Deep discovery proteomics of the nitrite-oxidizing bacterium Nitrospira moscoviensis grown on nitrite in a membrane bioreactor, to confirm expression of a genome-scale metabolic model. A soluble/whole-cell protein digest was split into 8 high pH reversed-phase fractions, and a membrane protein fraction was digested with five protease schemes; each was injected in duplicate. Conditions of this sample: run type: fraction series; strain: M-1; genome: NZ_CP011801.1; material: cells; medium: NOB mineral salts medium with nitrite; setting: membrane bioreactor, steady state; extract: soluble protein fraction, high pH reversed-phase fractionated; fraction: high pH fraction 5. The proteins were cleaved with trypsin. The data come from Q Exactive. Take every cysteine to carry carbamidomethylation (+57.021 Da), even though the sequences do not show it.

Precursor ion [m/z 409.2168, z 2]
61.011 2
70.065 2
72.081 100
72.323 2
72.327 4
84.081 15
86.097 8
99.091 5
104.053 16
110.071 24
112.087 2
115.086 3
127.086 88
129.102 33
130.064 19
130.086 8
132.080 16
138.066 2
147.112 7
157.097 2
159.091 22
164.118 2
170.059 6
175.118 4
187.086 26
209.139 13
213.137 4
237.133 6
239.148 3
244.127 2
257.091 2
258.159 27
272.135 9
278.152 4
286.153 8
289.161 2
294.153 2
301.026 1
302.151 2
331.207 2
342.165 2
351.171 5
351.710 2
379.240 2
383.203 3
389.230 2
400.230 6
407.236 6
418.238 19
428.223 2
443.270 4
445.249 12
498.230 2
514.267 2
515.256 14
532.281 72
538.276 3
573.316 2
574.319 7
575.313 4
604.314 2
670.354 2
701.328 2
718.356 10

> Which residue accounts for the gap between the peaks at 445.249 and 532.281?
The gap equals 87.032 and corresponds to serine (S), which has a residue mass of 87.032.

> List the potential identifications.
VWSGVRN
Match confidence: near certain
Alternative assignments: n/a

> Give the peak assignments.
72.081 -> V immonium, 112.087 -> R-NH3 immonium, 129.102 -> internal GV-CO, 157.097 -> internal GV, 159.091 -> W immonium, 244.127 -> internal SGV, 258.159 -> a2, 272.135 -> y2-NH3, 286.153 -> b2, 289.161 -> y2, 351.171 -> y6-NH3^2, 400.230 -> internal SGVR, 428.223 -> y4-NH3, 445.249 -> y4, 514.267 -> y5-H2O, 515.256 -> y5-NH3, 532.281 -> y5, 701.328 -> y6-NH3, 718.356 -> y6

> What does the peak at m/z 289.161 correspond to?
It is y2 at m/z 289.161: the last 2 residues (RN), charge 1+.